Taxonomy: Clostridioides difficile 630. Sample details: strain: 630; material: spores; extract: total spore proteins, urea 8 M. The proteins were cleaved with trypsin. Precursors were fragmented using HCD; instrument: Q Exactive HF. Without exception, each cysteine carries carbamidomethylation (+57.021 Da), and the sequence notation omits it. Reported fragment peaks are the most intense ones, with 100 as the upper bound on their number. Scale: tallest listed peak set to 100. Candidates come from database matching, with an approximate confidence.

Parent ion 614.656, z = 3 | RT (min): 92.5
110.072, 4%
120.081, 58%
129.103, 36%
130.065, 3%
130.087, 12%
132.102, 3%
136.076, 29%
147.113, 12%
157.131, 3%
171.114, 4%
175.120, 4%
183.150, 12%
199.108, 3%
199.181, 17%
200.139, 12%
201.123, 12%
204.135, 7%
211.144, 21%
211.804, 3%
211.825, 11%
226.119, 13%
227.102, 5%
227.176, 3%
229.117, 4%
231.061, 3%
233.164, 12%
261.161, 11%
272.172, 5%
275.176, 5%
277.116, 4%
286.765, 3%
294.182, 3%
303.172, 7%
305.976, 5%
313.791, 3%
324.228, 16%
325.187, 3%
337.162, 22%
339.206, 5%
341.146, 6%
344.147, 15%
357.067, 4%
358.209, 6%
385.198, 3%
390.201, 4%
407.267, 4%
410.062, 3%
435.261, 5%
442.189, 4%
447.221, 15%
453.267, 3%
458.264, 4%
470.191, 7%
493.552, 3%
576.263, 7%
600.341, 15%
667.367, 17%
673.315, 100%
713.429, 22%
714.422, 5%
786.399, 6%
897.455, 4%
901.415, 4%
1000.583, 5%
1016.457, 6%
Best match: LFEPLILDDIPENEGK
Chance of being right: 50%
Runners-up: LFEPLILDDLPENEGK, probability 50%
Annotated peaks (first sequence): 147.113 [y1], 204.135 [y2], 447.221 [y4], 576.263 [y5], 673.315 [y6], 337.162 [y6^2], 786.399 [y7], 901.415 [y8], 1016.457 [y9], 261.161 [b2], 390.201 [b3], 600.341 [b5], 713.429 [b6], 129.103 [y1-H2O], 130.087 [y1-NH3], 233.164 [a2], 183.150 [PL-CO internal], 199.108 [EP-CO internal], 199.181 [LI-CO internal], 201.123 [LD-CO internal], 211.144 [PL internal], 227.102 [EP internal], 227.176 [LI internal], 229.117 [LD internal], 231.061 [DD internal], 324.228 [PLI internal], 341.146 [PEN internal], 344.147 [LDD internal], 470.191 [PENE internal], 667.367 [PLILDD internal], 120.081 [immonium F]